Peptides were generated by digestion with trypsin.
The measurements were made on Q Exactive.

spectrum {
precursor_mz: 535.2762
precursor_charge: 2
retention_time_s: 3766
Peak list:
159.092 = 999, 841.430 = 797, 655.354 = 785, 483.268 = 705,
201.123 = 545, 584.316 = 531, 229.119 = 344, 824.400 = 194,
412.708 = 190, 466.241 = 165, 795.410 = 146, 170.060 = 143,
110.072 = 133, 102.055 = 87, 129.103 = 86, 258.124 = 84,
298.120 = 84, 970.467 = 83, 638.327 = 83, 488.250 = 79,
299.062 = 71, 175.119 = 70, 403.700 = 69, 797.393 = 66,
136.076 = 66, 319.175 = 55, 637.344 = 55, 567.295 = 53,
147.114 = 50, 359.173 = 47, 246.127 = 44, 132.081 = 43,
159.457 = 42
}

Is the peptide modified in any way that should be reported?
No modification to report.

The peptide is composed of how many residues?
A total of 9 residues.

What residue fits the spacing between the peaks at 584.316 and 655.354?
Here the gap is 71.038, a match for alanine (A) with its residue mass of 71.037.

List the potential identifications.
VEWATPRPN
Assignment confidence: 99%

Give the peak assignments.
159.092: imm W, 841.430: y7+, 655.354: y6+, 483.268: y4+, 201.123: a2+, 584.316: y5+, 229.119: b2+, 824.400: y7-NH3+, 412.708: y7-NH3++, 466.241: y4-NH3+, 102.055: imm E, 258.124: int WA, 970.467: y8+, 638.327: y6-NH3+, 319.175: y6-H2O++, 637.344: y6-H2O+, 567.295: y5-NH3+, 359.173: int WAT

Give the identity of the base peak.
Peak m/z 159.092 -> imm W: the immonium ion of tryptophan.

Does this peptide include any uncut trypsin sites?
Missed sites: 0.